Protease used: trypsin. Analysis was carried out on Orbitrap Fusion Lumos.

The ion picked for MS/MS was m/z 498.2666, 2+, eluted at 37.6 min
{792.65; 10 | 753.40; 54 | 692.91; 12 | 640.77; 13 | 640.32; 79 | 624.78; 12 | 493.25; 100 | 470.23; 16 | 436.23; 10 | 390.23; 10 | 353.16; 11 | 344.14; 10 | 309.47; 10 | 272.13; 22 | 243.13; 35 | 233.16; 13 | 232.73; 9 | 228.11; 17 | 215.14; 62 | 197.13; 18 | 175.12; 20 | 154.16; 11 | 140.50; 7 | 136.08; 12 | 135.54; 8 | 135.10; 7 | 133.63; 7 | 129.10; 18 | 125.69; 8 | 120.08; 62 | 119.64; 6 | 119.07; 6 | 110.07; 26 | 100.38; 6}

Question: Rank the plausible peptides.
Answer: ELLFGFNR
Confidence in the match: near certain, 99%

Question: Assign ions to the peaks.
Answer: immonium F 120.08 | y1 175.12 | a2 215.14 | b2 243.13 | y2-NH3 272.13 | y3 436.23 | y4 493.25 | y5 640.32 | y6 753.40

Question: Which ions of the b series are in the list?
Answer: b2.

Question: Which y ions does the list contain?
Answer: y1, y3, y4, y5 and y6.